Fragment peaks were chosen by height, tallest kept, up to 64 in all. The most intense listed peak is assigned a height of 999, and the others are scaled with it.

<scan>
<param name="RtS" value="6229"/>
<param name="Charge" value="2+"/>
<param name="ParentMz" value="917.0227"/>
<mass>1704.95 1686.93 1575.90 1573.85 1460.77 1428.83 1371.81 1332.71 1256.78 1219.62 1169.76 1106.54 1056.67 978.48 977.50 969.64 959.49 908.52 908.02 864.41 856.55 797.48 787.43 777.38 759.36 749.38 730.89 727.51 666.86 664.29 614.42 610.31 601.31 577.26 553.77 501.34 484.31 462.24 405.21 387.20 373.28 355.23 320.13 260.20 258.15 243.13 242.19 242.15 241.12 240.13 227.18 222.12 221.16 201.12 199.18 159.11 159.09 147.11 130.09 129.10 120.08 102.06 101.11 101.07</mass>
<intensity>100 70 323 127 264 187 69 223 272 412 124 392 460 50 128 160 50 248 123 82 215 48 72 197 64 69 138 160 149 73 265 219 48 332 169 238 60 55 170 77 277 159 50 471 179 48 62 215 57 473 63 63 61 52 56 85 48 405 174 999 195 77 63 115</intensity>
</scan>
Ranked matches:
1. KEFGDSLSLEILQIIK 0.99
Formula: C84H141N19O26; Precursor mass error: +0.7 ppm; Intensity explained: 97%; Protein match: Signal recognition particle subunit SRP68 (SRP68, Q9UHB9); Measured neutral mass: 1832.031 Da; Order taken from the database: none
Labelled peaks: imm. Q at 101.07, a1 at 101.11, imm. E at 102.06, imm. F at 120.08, y1-18 at 129.10, y1-17 at 130.09, y1 at 147.11, int. IL-28 at 199.18, int. SL at 201.12, int. IL at 227.18, b2-18 at 240.13, b2-17 at 241.12, int. LQ at 242.15, y2-18 at 242.19, int. LE at 243.13, b2 at 258.15, y2 at 260.20, int. FGD at 320.13, int. ILQ at 355.23, y3 at 373.28, b3-18 at 387.20, b3 at 405.21, b4 at 462.24, y4-17 at 484.31, y4 at 501.34, b10^2 at 553.77, b5 at 577.26, b11-18^2 at 601.31, b11^2 at 610.31, y5 at 614.42, b6 at 664.29, b12^2 at 666.86, y6 at 727.51, b13^2 at 730.89, a7 at 749.38, b7-18 at 759.36, b7 at 777.38, b14^2 at 787.43, y7 at 856.55, b8 at 864.41, parent-18^2 at 908.02, parent-17^2 at 908.52, b9-18 at 959.49, y8 at 969.64, b9 at 977.50, y9 at 1056.67, b10 at 1106.54, y10 at 1169.76, b11 at 1219.62, y11 at 1256.78, b12 at 1332.71, y12 at 1371.81, y13 at 1428.83, b13 at 1460.77, b14 at 1573.85, y14 at 1575.90, b15 at 1686.93, y15 at 1704.95

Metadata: The biological material was derived from Homo sapiens. Sample conditions: material: bladder tissue; method: LC-MS/MS, Q Exactive HF. Fragmentation type: HCD.